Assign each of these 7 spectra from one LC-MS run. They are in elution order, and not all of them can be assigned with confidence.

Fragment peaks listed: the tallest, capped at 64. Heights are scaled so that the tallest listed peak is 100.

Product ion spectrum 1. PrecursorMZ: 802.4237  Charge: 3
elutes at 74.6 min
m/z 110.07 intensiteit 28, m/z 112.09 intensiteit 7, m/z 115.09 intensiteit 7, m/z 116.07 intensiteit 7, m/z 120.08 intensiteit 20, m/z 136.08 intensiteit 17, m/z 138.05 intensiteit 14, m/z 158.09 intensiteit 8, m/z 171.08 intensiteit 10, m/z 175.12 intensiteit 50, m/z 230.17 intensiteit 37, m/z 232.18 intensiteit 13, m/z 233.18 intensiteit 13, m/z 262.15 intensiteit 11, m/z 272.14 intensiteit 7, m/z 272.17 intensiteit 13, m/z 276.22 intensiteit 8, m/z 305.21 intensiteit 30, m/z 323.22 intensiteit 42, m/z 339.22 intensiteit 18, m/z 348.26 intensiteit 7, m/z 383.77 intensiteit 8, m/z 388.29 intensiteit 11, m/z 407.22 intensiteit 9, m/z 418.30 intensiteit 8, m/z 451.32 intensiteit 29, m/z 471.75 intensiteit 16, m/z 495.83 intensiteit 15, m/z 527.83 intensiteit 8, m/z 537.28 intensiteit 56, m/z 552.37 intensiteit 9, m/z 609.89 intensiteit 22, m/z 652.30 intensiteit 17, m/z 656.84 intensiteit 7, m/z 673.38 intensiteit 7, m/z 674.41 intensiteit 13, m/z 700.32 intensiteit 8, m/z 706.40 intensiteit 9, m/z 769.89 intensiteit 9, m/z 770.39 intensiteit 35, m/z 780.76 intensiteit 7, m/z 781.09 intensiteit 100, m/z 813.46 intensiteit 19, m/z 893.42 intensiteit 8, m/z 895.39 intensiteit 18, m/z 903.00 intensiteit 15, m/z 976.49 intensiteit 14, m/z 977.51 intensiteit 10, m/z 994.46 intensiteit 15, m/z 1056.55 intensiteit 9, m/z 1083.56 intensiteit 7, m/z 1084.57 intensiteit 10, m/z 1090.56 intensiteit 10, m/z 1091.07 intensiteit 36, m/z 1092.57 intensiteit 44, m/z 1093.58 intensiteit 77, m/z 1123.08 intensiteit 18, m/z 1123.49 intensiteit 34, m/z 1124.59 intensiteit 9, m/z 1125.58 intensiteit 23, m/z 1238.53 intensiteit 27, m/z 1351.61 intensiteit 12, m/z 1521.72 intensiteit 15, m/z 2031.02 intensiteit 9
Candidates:
  (+304.21)-M(+15.99)K(+304.21)GLIDEVN(+0.98)QDFTNR [more likely than not]
  (+304.21)-M(+15.99)K(+304.21)GLIDEVNQ(+0.98)DFTNR [less likely]
The fragments leave the site open.
Source protein: Fibrinogen alpha chain (FGA, P02671)
Assigned peaks (first sequence):
prec-CH4SO+++: 781.09
y4: 537.28
y1: 175.12
y9: 1123.49
whole tag: 305.21
y10: 1238.53
Imm-F: 120.08
b9++: 813.46
y7: 895.39
y5: 652.30
y13: 1521.72
y8: 994.46
y11: 1351.61
y14++: 977.51
b7++: 706.40
y1-NH3: 158.09
b4++: 527.83
Imm-R-NH3: 112.09
y2-NH3: 272.14

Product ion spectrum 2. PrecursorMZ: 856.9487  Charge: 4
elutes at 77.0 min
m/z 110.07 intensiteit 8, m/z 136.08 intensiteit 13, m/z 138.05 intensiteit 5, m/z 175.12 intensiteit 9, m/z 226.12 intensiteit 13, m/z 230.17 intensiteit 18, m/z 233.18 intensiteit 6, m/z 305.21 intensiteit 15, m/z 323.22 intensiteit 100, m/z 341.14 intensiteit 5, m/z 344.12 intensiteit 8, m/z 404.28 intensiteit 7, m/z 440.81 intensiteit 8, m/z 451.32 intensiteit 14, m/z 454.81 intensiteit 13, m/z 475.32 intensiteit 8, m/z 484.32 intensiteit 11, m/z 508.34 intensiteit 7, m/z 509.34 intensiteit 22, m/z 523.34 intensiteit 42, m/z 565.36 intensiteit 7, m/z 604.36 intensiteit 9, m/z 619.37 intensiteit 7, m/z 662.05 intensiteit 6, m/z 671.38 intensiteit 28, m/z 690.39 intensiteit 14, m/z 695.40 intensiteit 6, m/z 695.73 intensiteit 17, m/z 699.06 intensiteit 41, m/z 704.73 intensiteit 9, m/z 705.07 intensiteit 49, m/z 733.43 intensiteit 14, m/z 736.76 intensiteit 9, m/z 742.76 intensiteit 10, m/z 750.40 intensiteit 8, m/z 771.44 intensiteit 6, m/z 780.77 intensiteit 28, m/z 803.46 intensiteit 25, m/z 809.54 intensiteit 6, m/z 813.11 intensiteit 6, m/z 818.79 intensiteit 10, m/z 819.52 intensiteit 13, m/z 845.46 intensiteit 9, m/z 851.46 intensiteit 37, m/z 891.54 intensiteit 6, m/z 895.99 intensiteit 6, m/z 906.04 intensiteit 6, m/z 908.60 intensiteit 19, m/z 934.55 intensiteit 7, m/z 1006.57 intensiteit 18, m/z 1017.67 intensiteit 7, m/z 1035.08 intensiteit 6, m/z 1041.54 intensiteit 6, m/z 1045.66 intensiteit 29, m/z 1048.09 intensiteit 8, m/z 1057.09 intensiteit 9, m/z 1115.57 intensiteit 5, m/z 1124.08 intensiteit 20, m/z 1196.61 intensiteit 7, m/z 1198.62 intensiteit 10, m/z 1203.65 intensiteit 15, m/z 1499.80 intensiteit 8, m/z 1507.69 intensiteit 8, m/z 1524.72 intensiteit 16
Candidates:
  (+304.21)-VASGPSPGEGISPQSAQAPQAPGDN(+0.98)HVVPVLR [highly likely]
Modified residues: a TMTpro tag on the N-terminus and deamidation on N25
Molecular formula: C142[13C]7H239N41[15N]2O49
Backbone bonds with an ion: 11 of 31
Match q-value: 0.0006
Source protein: Major vault protein (MVP, Q14764)
Residues whose order the peaks leave open: S3-G4, P5-S6, P7-S12, P13-A18, P19-A21, P22-D24, H26-V28, P29-L31
Assigned peaks:
b6: 803.46
whole tag: 305.21
y11: 1203.65
y7: 819.52
y4: 484.32
y1: 175.12
y14: 1499.80
y14++: 750.40
Imm-H: 110.07
b2: 475.32
b4: 619.37
y8: 934.55
b1: 404.28
y20++: 1041.54

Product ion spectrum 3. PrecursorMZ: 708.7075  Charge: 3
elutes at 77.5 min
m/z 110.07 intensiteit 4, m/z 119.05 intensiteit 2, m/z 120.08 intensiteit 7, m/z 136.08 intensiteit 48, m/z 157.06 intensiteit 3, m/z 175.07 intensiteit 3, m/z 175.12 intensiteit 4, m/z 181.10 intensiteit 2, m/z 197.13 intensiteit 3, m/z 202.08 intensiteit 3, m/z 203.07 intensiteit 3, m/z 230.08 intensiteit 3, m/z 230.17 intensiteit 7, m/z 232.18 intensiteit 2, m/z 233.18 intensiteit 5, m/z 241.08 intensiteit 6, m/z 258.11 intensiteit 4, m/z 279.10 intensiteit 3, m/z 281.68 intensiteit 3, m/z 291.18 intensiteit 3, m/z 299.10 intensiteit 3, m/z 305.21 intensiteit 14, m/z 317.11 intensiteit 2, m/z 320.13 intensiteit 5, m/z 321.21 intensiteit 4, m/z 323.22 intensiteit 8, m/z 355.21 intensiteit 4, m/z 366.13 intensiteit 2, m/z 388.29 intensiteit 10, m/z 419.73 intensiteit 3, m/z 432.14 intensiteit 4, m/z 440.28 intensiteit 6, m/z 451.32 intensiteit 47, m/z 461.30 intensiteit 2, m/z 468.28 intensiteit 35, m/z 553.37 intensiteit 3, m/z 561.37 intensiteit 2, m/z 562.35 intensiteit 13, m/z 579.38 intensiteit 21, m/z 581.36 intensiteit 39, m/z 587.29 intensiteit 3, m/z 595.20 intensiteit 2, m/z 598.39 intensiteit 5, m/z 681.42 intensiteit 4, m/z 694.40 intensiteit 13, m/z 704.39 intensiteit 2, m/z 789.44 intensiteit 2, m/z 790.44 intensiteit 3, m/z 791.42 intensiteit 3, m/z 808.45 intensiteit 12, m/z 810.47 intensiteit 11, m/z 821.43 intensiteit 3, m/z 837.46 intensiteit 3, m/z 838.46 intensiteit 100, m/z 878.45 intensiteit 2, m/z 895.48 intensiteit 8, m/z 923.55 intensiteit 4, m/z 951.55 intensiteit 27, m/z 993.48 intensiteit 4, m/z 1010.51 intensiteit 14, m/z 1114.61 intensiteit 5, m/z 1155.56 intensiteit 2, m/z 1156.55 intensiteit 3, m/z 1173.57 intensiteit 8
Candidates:
  (+304.21)-YLQEIYN(+0.98)SNN(+0.98)QK(+304.21) [almost certain]
Modified residues: a TMTpro tag on the N-terminus, deamidation on N7, deamidation on N10 and a TMTpro tag on K12
Molecular formula: C82[13C]14H148N18[15N]4O31
Backbone bonds with an ion: 10 of 11
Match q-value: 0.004
Source protein: Fibrinogen gamma chain (FGG, P02679)
Residues whose order the peaks leave open: Q3-E4
Assigned peaks:
b4: 838.46
Imm-Y: 136.08
y1: 451.32
b2: 581.36
b1: 468.28
b5: 951.55
y2: 579.38
whole tag: 305.21
y6: 1010.51
y2-NH3: 562.35
y3: 694.40
y4: 808.45
a4: 810.47
y7: 1173.57
y5: 895.48
a1: 440.28
b6: 1114.61
int(QE): 258.11
a5: 923.55
y6-NH3: 993.48
a3: 681.42
int(N(+0.98)SNN(+0.98)): 432.14
int(N(+0.98)S-CO): 175.07
a2: 553.37
int(NN(+0.98)): 230.08
int(SN): 202.08
int(YN(+0.98)): 279.10
y7++: 587.29
int(N(+0.98)S): 203.07
y4-NH3: 791.42
int(N(+0.98)SN-H2O): 299.10
b4-NH3: 821.43
y7-NH3: 1156.55
y2-NH3++: 281.68
int(N(+0.98)SN): 317.11
y5-NH3: 878.45
int(YN(+0.98)S): 366.13
y7-H2O: 1155.56
y2-H2O: 561.37

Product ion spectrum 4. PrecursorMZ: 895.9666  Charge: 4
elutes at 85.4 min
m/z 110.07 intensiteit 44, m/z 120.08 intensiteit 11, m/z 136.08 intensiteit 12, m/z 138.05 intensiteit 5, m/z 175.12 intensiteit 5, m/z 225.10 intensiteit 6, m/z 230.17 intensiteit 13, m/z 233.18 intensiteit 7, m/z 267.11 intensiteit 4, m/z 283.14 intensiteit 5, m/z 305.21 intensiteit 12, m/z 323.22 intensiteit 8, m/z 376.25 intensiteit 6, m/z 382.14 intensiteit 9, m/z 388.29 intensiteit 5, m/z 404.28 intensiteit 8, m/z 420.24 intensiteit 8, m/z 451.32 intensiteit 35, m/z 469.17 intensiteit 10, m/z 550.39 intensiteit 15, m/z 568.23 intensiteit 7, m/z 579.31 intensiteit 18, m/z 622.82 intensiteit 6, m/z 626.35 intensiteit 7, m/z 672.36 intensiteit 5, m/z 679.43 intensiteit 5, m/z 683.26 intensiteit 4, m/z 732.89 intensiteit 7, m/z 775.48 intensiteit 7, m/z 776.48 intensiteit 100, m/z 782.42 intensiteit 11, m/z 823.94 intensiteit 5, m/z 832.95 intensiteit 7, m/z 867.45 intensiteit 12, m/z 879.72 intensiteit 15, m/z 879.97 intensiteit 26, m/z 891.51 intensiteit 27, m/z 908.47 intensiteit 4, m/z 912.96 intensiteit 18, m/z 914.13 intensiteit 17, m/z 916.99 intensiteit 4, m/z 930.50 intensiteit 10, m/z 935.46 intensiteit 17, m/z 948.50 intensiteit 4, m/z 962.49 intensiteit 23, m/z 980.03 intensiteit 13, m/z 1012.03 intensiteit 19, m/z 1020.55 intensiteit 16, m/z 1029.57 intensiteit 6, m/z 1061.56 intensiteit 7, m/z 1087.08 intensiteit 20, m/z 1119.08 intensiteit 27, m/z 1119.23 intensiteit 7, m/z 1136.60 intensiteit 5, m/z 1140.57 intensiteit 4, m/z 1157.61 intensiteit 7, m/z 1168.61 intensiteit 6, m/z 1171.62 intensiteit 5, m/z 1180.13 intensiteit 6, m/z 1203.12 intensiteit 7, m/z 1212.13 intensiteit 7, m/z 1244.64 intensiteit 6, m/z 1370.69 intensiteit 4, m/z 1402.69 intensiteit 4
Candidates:
  (+304.21)-DTLM(+15.99)ISRTPEVTC(+57.02)VVVDVSHEDPEVK(+304.21) at M+1 [more likely than not]
  (+304.21)-DTLMISRTP(+15.99)EVTC(+57.02)VVVDVSHEDPEVK(+304.21) at M+1 [less likely]
The fragments leave the site open.
Assigned peaks (first sequence):
y4: 776.48
Imm-H: 110.07
y1: 451.32
b17++: 1119.08
y5: 891.51
prec-CH4SO++++ isotope: 879.97
b14++: 962.49
b15++: 1012.03
y7++: 579.31
b13++: 912.96
b22+++: 935.46
y6: 1020.55
prec-CH4SO++++: 879.72
y2: 550.39
whole tag: 305.21
b11++: 782.42
int(SHED): 469.17
int(HED): 382.14
b1: 420.24
y7: 1157.61
b10++: 732.89
b19-H2O++: 1203.12
b19++: 1212.13
b12++: 832.95
b16++: 1061.56
y8++: 622.82
y8: 1244.64
int(SH): 225.10
b18++: 1168.61
y3: 679.43
y9++: 672.36
b12-H2O++: 823.94
int(HE): 267.11
b22++: 1402.69

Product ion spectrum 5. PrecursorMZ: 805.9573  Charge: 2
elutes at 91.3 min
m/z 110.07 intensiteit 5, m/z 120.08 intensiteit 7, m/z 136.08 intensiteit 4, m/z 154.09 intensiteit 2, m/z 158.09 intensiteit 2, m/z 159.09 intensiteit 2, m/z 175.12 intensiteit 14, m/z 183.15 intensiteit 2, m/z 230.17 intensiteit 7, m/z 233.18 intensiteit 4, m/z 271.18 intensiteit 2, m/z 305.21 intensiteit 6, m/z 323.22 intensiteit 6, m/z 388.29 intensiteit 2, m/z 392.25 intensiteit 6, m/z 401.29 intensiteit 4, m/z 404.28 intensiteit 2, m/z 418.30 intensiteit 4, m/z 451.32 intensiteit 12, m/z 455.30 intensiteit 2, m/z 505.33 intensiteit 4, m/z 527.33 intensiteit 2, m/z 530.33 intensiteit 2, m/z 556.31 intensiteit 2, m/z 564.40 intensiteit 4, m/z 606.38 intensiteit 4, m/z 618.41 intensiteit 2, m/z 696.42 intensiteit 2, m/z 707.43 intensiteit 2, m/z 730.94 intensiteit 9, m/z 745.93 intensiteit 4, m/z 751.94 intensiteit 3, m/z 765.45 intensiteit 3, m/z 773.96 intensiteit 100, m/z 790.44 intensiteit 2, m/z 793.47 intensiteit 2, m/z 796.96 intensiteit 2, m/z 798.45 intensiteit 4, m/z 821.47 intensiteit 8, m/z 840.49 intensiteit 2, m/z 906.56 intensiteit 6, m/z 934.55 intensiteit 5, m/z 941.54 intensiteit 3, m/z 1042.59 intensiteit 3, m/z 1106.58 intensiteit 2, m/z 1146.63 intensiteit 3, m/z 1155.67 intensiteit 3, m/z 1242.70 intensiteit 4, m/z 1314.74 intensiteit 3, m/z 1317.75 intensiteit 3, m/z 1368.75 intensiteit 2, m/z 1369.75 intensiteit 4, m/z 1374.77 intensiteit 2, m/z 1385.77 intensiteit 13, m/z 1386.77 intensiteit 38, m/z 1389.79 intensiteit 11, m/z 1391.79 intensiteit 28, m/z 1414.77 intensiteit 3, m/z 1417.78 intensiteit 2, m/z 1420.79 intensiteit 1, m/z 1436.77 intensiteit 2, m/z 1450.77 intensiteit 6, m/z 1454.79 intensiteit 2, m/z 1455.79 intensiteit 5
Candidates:
  (+304.21)-SLTTNIM(+15.99)EILR [highly likely]
Modified residues: a TMTpro tag on the N-terminus and oxidation on M7
Molecular formula: C63[13C]7H124N16[15N]2O22S
Backbone bonds with an ion: 9 of 10
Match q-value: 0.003
Source protein: Fibrinogen alpha chain (FGA, P02671)
Peptide ends: one end was not made by the enzyme
Residues whose order the peaks leave open: none
Assigned peaks:
prec-CH4SO++: 773.96
y1: 175.12
b5: 821.47
whole tag: 305.21
b1: 392.25
a6: 906.56
b6: 934.55
y3: 401.29
b2: 505.33
b3: 606.38
b8-CH4SO: 1146.63
y9-CH4SO: 1042.59
y8-CH4SO: 941.54
y10-CH4SO: 1155.67
y7-CH4SO: 840.49
a5: 793.47
y1-NH3: 158.09
y2-NH3: 271.18
y9: 1106.58
prec-H2O++: 796.96
y6: 790.44
b4: 707.43
y4: 530.33

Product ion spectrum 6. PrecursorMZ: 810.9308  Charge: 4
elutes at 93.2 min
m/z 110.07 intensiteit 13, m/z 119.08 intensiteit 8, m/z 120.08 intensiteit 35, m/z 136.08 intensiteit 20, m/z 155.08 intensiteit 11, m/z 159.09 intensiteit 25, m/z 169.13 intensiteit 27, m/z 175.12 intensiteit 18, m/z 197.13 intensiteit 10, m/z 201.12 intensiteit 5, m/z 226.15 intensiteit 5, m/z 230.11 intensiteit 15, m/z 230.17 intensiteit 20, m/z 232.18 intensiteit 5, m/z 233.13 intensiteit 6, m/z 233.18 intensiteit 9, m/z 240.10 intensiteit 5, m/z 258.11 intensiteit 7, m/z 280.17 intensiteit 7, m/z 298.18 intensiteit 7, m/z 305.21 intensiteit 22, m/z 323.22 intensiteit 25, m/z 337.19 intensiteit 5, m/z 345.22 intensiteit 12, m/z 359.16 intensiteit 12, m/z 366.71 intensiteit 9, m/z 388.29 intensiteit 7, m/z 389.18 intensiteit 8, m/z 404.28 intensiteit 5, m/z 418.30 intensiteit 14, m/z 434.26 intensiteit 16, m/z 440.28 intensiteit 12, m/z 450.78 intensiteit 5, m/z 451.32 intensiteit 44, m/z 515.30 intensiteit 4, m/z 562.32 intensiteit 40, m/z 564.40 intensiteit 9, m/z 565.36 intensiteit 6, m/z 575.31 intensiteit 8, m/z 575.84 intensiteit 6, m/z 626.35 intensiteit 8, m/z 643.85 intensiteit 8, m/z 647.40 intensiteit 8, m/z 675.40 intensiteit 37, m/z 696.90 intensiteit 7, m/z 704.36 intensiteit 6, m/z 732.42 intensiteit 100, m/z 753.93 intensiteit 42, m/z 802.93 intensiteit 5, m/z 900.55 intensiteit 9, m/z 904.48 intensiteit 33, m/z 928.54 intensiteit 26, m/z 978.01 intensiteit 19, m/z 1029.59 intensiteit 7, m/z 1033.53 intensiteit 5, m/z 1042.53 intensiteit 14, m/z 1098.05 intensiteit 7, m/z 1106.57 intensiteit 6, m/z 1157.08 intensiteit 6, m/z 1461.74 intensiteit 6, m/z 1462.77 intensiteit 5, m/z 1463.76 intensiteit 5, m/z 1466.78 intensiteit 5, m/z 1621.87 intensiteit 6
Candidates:
  (+304.21)-EQLGPVTQEFWDNLEK(+304.21)E(+14.02)TEGLR [about even]
  (+304.21)-EQLGPVTQEFWDNLE(+14.02)K(+304.21)ETEGLR [less likely]
The fragments leave the site open.
Source protein: Apolipoprotein A-I (APOA1, P02647)
Assigned peaks (first sequence):
b4: 732.42
y10++: 753.93
b2: 562.32
b3: 675.40
Imm-F: 120.08
y12++: 904.48
int(PV-CO): 169.13
b6: 928.54
Imm-W: 159.09
whole tag: 305.21
y13++: 978.01
y1: 175.12
b1: 434.26
int(TQ): 230.11
y14++: 1042.53
int(TQE): 359.16
y3: 345.22
int(GP): 155.08
int(PV): 197.13
a6: 900.55
y5: 575.31
a3: 647.40
int(PVT-H2O): 280.17
int(QE): 258.11
int(PVT): 298.18
b7: 1029.59
y9++: 696.90
y15-NH3++: 1098.05
y16++: 1157.08
y11: 1621.87
y7++: 575.84
y15++: 1106.57
y14-H2O++: 1033.53
int(QE-H2O): 240.10
int(VT): 201.12
y11-NH3++: 802.93

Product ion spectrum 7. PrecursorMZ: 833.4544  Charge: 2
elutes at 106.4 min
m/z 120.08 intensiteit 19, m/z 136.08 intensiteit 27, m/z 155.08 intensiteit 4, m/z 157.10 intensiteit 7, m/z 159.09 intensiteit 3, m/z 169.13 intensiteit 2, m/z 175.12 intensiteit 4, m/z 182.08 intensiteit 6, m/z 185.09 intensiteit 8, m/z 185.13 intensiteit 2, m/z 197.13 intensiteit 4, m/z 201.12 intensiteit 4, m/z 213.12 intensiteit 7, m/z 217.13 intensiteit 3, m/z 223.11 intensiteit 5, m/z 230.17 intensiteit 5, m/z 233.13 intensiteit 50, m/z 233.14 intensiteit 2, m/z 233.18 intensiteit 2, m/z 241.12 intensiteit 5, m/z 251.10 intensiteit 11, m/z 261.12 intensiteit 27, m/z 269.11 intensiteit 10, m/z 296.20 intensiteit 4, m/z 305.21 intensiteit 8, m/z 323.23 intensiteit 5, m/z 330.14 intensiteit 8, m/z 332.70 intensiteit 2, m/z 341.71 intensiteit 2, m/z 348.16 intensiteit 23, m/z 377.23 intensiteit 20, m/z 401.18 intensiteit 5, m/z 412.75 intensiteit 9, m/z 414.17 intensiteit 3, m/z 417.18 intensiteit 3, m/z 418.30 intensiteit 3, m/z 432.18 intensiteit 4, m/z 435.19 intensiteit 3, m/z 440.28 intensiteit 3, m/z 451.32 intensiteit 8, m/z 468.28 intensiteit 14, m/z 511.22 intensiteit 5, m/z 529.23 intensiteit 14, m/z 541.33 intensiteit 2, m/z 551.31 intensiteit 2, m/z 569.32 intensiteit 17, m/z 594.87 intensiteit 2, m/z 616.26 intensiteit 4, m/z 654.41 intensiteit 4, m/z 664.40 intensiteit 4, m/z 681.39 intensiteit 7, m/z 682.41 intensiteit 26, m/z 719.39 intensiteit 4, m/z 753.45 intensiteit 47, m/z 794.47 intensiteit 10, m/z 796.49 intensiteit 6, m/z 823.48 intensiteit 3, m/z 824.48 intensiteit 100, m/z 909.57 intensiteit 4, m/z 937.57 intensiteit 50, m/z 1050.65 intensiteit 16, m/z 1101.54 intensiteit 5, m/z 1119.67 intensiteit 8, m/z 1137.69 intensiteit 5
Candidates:
  (+304.21)-YTIAALLSPYSY [almost certain]
Modified residues: a TMTpro tag on the N-terminus
Molecular formula: C74[13C]7H121N13[15N]2O22
Backbone bonds with an ion: 11 of 11
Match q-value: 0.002
Peptide ends: one end was not made by the enzyme
Residues whose order the peaks leave open: none
Assigned peaks:
b5: 824.48
b6: 937.57
int(PY-CO): 233.13
b4: 753.45
Imm-Y: 136.08
int(PY): 261.12
b3: 682.41
int(SPY): 348.16
b2: 569.32
b7: 1050.65
b1: 468.28
y4: 529.23
y2-H2O: 251.10
y2: 269.11
b8-H2O: 1119.67
whole tag: 305.21
int(SP): 185.09
int(SPY-H2O): 330.14
int(SP-CO): 157.10
y1: 182.08
a5: 796.49
b8: 1137.69
y4-H2O: 511.22
b3-H2O: 664.40
a6: 909.57
y3: 432.18
int(LS): 201.12
y5: 616.26
a3: 654.41
a1: 440.28
int(SPYS): 435.19
y3-H2O: 414.17
b2-H2O: 551.31
a2: 541.33
int(IA): 185.13

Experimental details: The sample was taken from Homo sapiens. Protease for the digest: trypsin. Which instrument and fragmentation? Orbitrap Exploris 480 and HCD.